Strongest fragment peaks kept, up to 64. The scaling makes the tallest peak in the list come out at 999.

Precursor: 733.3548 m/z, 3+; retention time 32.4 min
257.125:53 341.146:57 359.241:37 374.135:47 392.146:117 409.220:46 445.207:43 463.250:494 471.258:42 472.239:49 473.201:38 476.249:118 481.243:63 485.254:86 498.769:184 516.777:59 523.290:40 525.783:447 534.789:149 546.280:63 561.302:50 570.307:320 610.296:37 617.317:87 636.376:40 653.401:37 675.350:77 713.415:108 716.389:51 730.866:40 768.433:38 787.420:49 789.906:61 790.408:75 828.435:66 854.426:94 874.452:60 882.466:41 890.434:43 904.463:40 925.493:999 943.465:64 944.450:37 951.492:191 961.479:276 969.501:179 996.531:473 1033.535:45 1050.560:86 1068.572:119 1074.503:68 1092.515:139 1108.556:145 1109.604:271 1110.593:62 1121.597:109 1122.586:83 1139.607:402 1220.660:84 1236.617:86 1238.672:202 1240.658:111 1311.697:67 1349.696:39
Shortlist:
1. EDFVETQLQFSSAVAHFSR: 99%
Modifications: none | Formula: C98H144N26O32 | Precursor error: -0.6 ppm | Matched intensity: 23% | Bonds covered: 13 of 18 | Protein's organism: Myxococcus xanthus | Order not fixed by the main ion series: E1-F3, T6-Q7, F17-R19
Annotation:
ion	m/z
y9	961.48
y10	1108.56
internal LQFS	476.25
b3	392.15
y15 2+	854.43
y5	617.32
y11	1236.62
y12 2+	675.35
y14 2+ 13C	790.41
y9-H2O	943.47
y9 2+	481.24
y4	546.28
y14 2+	789.91
y8	874.45
y6	716.39
y9-H2O 2+	472.24
y7	787.42
b3-H2O	374.14
y3	409.22
internal TQLQ	471.26
y13-NH3 2+	730.87
y12	1349.70
b4-H2O	473.20
y11-NH3 2+	610.30

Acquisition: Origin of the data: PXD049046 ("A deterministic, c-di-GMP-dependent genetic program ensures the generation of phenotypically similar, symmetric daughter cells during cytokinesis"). Sample organism: Myxococcus xanthus. Cells with biotin 100 µM and cephalexin 35 µg/ml for 4 h; RIPA lysis, streptavidin bead enrichment, on-bead trypsin digest, C18 desalting; nanoLC C18 40 min gradient, Orbitrap Exploris 480, data-dependent acquisition. Conditions of this sample: material: cells; treatment: biotin 100 µM and cephalexin 35 µg/ml; time: 4 h; medium: 1% CTT liquid medium; extract: streptavidin enrichment of biotinylated proteins, on-bead tryptic digest. Peptides were generated by digestion with trypsin. MS/MS on Orbitrap Exploris 480, fragmentation by HCD.